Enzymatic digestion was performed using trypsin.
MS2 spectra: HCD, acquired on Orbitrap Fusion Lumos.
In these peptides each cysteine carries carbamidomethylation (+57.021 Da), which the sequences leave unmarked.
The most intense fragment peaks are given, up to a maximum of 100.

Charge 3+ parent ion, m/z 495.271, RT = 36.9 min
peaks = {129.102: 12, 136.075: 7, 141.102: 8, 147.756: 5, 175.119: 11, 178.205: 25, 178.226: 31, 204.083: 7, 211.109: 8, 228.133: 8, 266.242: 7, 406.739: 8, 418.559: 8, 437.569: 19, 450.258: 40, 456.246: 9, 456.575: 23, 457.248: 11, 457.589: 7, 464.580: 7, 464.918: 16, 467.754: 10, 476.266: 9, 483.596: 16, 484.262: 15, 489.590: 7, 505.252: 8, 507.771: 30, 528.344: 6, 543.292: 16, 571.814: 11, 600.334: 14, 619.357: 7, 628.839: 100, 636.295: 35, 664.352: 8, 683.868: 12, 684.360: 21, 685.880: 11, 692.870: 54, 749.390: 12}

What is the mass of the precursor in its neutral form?
1482.791 Da, the result of (m/z minus 1.00728) times 3.

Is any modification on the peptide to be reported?
Yes, the peptide has a diglycine remnant of ubiquitin on K3.

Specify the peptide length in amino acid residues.
Residues: 12.

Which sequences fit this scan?
VQK(gg)DSLRPEAAR
Match confidence: confident, 99%
Other contenders: n/a

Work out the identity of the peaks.
y(1)+ (175.12); b(2)-NH3+ (211.11); b(2)+ (228.13); y(7)++ (406.74); y(8)++ (450.26); p-NH3+++ (489.59); y(9)++ (507.77); y(5)+ (543.29); y(10)++ (628.84); y(11)-H2O++ (683.87); y(11)-NH3++ (684.36); y(11)++ (692.87)

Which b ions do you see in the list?
b2.

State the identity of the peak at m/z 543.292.
The peak at m/z 543.292 is assigned to y(5)+, which represents the last 5 residues (PEAAR), charge 1+.

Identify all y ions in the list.
y1, y5, y7, y8, y9, y10 and y11.

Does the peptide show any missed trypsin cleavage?
Missed cleavages: none.